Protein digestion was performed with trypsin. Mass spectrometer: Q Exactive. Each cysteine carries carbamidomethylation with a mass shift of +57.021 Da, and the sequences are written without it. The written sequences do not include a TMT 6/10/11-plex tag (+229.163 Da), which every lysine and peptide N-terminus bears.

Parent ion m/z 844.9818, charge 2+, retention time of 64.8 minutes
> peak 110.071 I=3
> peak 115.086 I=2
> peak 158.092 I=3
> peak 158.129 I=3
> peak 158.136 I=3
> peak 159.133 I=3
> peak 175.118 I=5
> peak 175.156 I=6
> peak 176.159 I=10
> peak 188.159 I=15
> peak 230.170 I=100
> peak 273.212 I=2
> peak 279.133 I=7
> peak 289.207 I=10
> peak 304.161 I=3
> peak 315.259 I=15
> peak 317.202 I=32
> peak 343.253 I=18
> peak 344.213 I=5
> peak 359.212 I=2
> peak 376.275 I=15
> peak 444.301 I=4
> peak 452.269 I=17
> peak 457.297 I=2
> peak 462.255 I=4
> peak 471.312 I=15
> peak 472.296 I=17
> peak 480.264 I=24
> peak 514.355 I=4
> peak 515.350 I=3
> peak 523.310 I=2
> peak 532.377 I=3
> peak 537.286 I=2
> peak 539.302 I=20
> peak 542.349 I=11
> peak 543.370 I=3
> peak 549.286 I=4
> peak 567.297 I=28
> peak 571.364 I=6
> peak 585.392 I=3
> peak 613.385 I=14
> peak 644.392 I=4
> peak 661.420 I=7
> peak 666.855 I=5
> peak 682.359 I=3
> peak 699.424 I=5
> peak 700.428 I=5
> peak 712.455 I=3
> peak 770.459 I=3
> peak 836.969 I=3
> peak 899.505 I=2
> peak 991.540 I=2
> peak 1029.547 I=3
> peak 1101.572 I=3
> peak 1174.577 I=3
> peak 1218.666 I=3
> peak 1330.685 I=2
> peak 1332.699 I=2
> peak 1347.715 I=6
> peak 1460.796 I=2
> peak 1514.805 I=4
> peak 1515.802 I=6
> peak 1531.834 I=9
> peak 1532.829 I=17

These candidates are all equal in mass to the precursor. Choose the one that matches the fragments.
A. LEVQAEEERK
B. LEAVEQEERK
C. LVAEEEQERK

Answer: A

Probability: 99%
Ion assignments: 376.275 is y1; 532.377 is y2; 661.420 is y3; 343.253 is b1; 472.296 is b2; 571.364 is b3; 699.424 is b4; 770.459 is b5; 899.505 is b6; 515.350 is y2-NH3; 644.392 is y3-NH3; 1101.572 is y7-NH3; 315.259 is a1; 444.301 is a2; 543.370 is a3; 230.170 is cleaved tag